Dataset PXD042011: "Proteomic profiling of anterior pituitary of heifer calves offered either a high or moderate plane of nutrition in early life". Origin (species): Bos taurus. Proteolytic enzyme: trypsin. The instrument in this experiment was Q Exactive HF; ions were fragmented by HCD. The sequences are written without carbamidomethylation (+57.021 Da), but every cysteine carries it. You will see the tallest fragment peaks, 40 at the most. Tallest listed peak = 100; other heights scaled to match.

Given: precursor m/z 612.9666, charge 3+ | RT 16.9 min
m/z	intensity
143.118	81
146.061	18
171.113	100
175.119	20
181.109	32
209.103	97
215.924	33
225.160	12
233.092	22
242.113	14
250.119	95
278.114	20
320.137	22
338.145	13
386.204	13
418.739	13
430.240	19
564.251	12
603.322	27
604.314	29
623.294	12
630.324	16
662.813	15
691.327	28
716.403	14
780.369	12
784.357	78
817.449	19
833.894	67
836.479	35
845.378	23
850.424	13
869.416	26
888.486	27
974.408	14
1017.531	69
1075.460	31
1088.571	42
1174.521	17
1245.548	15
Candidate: VAVGEGPGPRGDDAETGPR [highly likely, 90%]
Mods: none
Molecular formula: C75H121N25O29
Error: +1.0 ppm
Backbone bonds with an ion: 8 of 18
Observed mass: 1835.878 Da
Peak annotations:
y1 175.119
y4 430.240
y6 630.324
y13++ 662.813
y14++ 691.327
y16++ 784.357
y17++ 833.894
y18++ 869.416
b2 171.113
a2 143.118